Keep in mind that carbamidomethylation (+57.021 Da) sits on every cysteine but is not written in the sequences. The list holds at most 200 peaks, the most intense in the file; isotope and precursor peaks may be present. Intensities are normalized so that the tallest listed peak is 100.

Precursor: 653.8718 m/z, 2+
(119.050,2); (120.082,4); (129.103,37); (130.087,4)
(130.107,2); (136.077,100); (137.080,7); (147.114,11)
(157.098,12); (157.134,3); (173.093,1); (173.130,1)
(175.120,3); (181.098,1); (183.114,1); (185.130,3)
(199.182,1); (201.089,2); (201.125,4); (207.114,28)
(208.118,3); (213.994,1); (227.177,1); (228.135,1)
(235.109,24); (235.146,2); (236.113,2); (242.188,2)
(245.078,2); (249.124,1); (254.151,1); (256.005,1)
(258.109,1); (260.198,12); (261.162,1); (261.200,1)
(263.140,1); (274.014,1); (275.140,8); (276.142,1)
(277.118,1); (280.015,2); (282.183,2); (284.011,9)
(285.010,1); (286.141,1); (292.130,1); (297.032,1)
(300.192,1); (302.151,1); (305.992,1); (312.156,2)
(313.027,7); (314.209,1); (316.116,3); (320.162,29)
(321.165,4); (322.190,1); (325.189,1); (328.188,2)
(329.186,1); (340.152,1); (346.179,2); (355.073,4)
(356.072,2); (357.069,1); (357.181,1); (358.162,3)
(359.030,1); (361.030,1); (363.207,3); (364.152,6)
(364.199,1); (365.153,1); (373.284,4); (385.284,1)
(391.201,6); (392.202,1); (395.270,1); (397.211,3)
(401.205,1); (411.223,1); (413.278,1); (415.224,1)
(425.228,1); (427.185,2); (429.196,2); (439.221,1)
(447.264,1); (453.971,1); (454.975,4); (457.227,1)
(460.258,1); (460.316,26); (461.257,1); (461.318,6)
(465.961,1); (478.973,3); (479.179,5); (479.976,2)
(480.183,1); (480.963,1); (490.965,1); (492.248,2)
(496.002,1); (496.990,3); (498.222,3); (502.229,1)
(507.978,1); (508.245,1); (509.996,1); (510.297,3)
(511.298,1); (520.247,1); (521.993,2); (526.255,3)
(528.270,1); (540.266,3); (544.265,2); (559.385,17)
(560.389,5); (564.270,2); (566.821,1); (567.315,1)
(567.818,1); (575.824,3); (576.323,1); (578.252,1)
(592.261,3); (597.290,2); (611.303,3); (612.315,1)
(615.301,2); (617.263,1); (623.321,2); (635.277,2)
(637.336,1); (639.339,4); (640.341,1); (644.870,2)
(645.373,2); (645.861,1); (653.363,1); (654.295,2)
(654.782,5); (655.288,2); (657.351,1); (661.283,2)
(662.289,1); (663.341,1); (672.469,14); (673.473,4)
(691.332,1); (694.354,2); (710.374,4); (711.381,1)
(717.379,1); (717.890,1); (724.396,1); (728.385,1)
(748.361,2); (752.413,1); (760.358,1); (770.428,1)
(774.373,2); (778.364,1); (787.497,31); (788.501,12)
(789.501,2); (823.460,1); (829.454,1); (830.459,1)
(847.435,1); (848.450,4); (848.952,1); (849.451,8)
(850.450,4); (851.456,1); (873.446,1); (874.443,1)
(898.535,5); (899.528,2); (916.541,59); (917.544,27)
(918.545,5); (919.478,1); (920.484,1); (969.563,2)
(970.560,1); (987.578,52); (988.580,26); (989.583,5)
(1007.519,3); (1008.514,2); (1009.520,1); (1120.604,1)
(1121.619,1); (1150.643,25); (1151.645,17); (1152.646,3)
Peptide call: GVYAEDIVSIIK
Reliability: 0.99
Modified residues: none
Molecular formula: C60H99N13O19
Calculated mass: 1305.7180 Da
Mass error: +8.4 ppm
Explained intensity: 78%
Backbone bonds with an ion: 10 of 11
Protein match: Interleukin-18 receptor accessory protein (IL18RAP, O95256)
Observed mass: 1305.729 Da
Residues whose order the peaks leave open: G1-V2
Annotation: 129.10 -> a2, 130.09 -> y1-NH3, 130.11 -> a2+i, 136.08 -> imm Y, 137.08 -> imm Y+i, 147.11 -> y1, 157.10 -> b2, 173.09 -> AE-CO internal, 173.13 -> SI-CO internal, 183.11 -> SI-H2O internal, 199.18 -> II-CO internal, 201.09 -> AE internal, 201.13 -> SI internal, 207.11 -> YA-CO internal, 208.12 -> YA-CO internal+i, 227.18 -> II internal, 235.11 -> YA internal, 235.15 -> VY-CO internal, 236.11 -> YA internal+i, 242.19 -> y2-H2O, 245.08 -> ED internal, 260.20 -> y2, 261.20 -> y2+i, 263.14 -> VY internal, 282.18 -> IVS-H2O internal, 300.19 -> IVS internal, 302.15 -> b3-H2O, 314.21 -> SII internal, 316.12 -> AED internal, 320.16 -> b3, 321.17 -> b3+i, 328.19 -> DIV internal, 340.15 -> EDI-H2O internal, 358.16 -> EDI internal, 363.21 -> a4, 364.15 -> YAE internal, 365.15 -> YAE internal+i, 373.28 -> y3, 391.20 -> b4, 392.20 -> b4+i, 413.28 -> IVSI internal, 415.22 -> DIVS internal, 460.32 -> y4, 461.32 -> y4+i, 479.18 -> YAED internal, 480.18 -> YAED internal+i, 492.25 -> a5, 502.23 -> b5-H2O, 520.25 -> b5, 559.39 -> y5, 560.39 -> y5+i, 566.82 -> y10-H2O^2, 567.32 -> y10-NH3^2, 567.82 -> y10-NH3^2+i, 575.82 -> y10^2, 576.32 -> y10^2+i, 617.26 -> b6-H2O, 635.28 -> b6, 644.87 -> precursor-H2O^2, 645.37 -> precursor-H2O^2+i, 672.47 -> y6, 673.47 -> y6+i, 748.36 -> b7, 787.50 -> y7, 788.50 -> y7+i, 789.50 -> y7+2i, 898.54 -> y8-H2O, 916.54 -> y8, 917.54 -> y8+i, 918.55 -> y8+2i, 969.56 -> y9-H2O, 970.56 -> y9-H2O+i, 987.58 -> y9, 988.58 -> y9+i, 989.58 -> y9+2i, 1150.64 -> y10, 1151.65 -> y10+i, 1152.65 -> y10+2i

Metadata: Sample species: Homo sapiens. These are HCD spectra.